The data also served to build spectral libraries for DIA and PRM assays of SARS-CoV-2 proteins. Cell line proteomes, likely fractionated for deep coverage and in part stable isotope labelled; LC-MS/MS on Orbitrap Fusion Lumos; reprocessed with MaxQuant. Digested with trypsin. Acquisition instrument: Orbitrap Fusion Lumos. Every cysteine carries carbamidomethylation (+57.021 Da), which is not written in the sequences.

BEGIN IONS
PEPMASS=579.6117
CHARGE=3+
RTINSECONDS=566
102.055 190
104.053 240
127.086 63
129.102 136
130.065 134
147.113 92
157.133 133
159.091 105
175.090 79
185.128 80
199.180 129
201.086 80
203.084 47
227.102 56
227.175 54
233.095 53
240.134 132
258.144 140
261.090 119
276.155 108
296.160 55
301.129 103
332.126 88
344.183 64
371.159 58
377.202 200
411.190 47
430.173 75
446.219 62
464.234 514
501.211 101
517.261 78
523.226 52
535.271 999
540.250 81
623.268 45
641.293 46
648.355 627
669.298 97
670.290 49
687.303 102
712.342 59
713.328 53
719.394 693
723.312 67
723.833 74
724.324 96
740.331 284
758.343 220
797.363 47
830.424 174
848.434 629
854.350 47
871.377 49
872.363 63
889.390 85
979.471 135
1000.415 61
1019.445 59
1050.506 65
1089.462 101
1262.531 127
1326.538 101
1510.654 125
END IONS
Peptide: EKNWEAMEALASTEK
Match confidence: 99%
Modifications: none | Molecular formula: C74H117N19O27S | Monoisotopic mass: 1735.8087 Da | Matched intensity: 82% | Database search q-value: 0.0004 | Observed mass: 1735.813 Da | Order not shown by the fragments: E1-K2, N3-E5
Annotated peaks: 535.271 = y5, 719.394 = y7, 848.434 = y8, 648.355 = y6, 464.234 = y4, 740.331 = y13++, 104.053 = Imm-M, 758.343 = b6, 377.202 = y3, 102.055 = a1, 830.424 = y8-H2O, 258.144 = b2, 129.102 = y1-H2O, 979.471 = y9, 157.133 = internal AL-CO, 240.134 = b2-H2O, 261.090 = internal ME, 276.155 = y2, 159.091 = Imm-W, 301.129 = internal NW, 687.303 = b5, 1089.462 = b9, 501.211 = b8-NH3++, 669.298 = b5-H2O, 147.113 = y1, 332.126 = internal EAM, 889.390 = b7, 540.250 = b4-H2O, 185.128 = internal AL, 201.086 = internal EA, 175.090 = internal AM-CO, 517.261 = y5-H2O, 430.173 = internal NWE, 1050.506 = y10, 872.363 = b7-NH3, 446.219 = y4-H2O, 1000.415 = b8-H2O, 371.159 = b6-NH3++, 233.095 = internal ME-CO, 871.377 = b7-H2O, 670.290 = b5-NH3, 203.084 = internal AM